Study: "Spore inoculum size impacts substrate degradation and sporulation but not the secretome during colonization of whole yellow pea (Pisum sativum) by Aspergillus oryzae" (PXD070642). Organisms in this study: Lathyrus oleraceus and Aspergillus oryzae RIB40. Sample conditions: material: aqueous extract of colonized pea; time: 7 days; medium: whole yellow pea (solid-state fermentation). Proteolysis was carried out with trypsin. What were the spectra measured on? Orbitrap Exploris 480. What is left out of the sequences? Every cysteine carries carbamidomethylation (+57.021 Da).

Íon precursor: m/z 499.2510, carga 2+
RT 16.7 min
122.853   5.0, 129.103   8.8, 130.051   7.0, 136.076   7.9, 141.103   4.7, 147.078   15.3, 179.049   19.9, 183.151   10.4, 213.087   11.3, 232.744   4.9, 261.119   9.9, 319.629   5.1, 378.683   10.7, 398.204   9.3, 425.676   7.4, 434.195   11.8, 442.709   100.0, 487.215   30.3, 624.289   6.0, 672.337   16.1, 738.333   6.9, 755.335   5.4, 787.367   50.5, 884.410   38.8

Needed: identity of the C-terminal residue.
Glutamine, written Q.

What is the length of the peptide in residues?
Residue count: 9.

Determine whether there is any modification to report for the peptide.
None to report.

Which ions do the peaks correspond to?
y(1) +Q 147.078; y(2) +N 261.119; y(4) +PE 487.215; y(6) +GK 672.337; y(7) +D 787.367; y(8) +P 884.410; y(8)++ 442.709; y(1)-NH3 130.051; y(8)-NH3++ 434.195; a(2) 183.151; internal PD 213.087; internal PDGK 398.204

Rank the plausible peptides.
IPDGKPENQ, probability 0.99

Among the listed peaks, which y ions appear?
y1, y2, y4, y6, y7 and y8.

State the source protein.
inorganic diphosphatase (AO090005001437, Q2UQ06, Aspergillus oryzae), residues 101 to 109.